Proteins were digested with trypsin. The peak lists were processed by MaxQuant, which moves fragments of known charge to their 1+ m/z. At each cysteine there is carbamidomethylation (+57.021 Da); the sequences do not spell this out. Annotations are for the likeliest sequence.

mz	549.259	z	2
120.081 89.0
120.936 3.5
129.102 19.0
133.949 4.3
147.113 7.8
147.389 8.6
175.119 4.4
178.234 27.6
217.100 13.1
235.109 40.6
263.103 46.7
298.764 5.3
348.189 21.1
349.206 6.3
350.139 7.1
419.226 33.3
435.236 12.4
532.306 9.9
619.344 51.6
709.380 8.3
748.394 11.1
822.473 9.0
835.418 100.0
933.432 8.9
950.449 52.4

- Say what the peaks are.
    120.081 imm. F
  129.102 y1-H2O
  147.113 y1
  235.109 a2
  263.103 b2
  348.189 y3
  350.139 b3
  419.226 y4
  532.306 y5
  619.344 y6
  748.394 y7
  835.418 y8
  933.432 y9-NH3
  950.449 y9

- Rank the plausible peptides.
  FDSESLANSK [almost certain]

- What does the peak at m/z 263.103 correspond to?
  m/z 263.103 is assigned as b2, that is, the first 2 residues (FD), charge 1+.

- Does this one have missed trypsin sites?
  Count: 0.

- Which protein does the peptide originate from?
  Mitochondrial import inner membrane translocase subunit TIM14 (LOC113492862, A0A7E5VDN1, Trichoplusia ni), residues 43 to 52.